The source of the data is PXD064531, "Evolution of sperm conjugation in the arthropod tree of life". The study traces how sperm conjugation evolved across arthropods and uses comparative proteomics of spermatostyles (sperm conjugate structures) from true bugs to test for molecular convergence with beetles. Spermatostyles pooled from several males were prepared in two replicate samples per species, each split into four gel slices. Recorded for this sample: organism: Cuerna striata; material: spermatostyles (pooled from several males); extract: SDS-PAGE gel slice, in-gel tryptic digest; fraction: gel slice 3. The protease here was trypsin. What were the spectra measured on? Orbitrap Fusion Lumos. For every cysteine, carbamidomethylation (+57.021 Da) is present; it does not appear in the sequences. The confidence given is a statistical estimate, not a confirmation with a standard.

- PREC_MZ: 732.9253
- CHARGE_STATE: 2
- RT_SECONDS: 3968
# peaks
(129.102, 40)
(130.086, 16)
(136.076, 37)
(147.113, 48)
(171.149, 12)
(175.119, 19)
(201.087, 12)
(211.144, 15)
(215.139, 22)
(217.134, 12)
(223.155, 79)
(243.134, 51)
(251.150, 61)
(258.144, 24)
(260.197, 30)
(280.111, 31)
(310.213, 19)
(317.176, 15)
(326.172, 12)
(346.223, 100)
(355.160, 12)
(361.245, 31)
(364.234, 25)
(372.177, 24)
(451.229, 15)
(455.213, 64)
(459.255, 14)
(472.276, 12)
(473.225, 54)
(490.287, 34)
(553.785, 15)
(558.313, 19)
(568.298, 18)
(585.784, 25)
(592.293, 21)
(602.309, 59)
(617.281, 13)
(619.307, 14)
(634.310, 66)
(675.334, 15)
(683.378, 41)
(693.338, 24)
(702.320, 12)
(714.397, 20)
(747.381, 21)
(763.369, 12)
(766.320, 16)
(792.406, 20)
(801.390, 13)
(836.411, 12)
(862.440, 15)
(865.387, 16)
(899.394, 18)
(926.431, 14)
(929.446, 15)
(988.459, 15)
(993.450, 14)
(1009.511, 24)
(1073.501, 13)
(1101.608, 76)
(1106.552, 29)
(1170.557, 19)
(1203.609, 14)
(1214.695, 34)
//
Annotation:
| m/z | ion |
|---|---|
| 147.11 | y1 |
| 592.29 | y6 |
| 693.34 | y7 |
| 792.41 | y8 |
| 1101.61 | y11 |
| 1214.70 | y12 |
| 251.15 | b2 |
| 364.23 | b3 |
| 129.10 | y1-H2O |
| 130.09 | y1-NH3 |
| 258.14 | y2-H2O |
| 675.33 | y7-H2O |
| 346.22 | b3-H2O |
| 223.16 | a2 |
| 310.21 | int. PLV |
Best hit: HIIPLVVTGTASEK
Chance of being right: 0.90
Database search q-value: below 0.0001
Protein: Uncharacterized protein (g.32721, A0A1B6FXL1)